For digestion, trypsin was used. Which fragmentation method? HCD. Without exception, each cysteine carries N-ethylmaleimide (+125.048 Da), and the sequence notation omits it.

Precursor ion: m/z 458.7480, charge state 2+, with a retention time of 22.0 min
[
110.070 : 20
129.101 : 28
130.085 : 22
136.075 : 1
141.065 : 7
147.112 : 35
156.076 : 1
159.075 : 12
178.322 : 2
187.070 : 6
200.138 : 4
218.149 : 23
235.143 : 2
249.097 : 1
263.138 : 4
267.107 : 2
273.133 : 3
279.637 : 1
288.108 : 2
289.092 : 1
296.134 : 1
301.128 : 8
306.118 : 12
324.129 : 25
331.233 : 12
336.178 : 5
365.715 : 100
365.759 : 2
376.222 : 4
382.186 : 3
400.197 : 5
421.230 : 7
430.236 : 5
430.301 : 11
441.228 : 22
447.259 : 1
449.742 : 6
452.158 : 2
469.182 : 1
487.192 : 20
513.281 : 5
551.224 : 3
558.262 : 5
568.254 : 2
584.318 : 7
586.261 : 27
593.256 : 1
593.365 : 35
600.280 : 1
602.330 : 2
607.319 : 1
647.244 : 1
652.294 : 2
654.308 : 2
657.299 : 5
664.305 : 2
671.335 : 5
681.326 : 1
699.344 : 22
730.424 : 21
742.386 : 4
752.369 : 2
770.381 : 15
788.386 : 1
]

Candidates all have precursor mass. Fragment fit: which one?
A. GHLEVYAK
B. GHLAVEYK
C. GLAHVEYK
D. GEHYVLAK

Option D, GEHYVLAK. In terms of matched b and y ions, the counts are 5 for A, 4 for B, 4 for C and 14 for D.

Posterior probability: 99%
Labelled peaks: 147.112: y1, 218.149: y2, 331.233: y3, 430.301: y4, 593.365: y5, 730.424: y6, 365.715: y6^2, 430.236: y7^2, 187.070: b2, 324.129: b3, 487.192: b4, 586.261: b5, 699.344: b6, 770.381: b7, 129.101: y1-H2O, 130.085: y1-NH3, 200.138: y2-H2O, 421.230: y7-H2O^2, 306.118: b3-H2O, 469.182: b4-H2O, 568.254: b5-H2O, 752.369: b7-H2O, 159.075: a2, 296.134: a3, 558.262: a5, 742.386: a7, 449.742: precursor-H2O^2, 235.143: int YV-CO, 249.097: int EH-H2O, 263.138: int YV, 267.107: int EH, 273.133: int HY-CO, 301.128: int HY, 376.222: int YVL, 400.197: int HYV, 447.259: int YVLA, 513.281: int HYVL, 110.070: imm(H), 136.075: imm(Y)